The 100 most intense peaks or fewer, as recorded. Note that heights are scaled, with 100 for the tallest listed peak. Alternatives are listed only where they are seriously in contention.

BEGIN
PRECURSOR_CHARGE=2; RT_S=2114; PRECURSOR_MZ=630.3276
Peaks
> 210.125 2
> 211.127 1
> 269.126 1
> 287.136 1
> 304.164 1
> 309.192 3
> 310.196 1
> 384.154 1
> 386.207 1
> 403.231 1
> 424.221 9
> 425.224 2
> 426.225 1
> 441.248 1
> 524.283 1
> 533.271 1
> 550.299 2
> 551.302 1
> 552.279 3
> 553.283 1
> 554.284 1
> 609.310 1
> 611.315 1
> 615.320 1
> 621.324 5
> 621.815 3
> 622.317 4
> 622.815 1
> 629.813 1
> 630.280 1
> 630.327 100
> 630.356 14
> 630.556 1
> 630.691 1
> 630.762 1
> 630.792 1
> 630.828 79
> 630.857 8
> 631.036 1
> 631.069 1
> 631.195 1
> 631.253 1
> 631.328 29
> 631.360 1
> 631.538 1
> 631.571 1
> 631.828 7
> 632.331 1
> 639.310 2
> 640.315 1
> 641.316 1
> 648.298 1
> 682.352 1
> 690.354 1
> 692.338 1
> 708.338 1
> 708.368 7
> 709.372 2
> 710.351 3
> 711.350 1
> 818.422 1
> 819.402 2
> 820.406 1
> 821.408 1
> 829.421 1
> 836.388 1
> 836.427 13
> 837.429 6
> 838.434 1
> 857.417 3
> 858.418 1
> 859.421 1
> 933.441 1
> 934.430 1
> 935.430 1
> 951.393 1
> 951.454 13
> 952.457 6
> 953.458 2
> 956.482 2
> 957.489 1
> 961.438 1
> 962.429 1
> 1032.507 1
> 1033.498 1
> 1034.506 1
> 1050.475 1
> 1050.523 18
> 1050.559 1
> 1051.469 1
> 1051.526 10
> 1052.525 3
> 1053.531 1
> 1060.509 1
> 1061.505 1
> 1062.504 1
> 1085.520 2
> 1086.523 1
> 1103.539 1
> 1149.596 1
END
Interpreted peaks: -
Leading candidate: no reliable match

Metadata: The specimen is from Adineta vaga. Sample conditions: material: whole animal soluble protein extract. The protease used was trypsin. The experiment used timsTOF Pro as its mass spectrometer.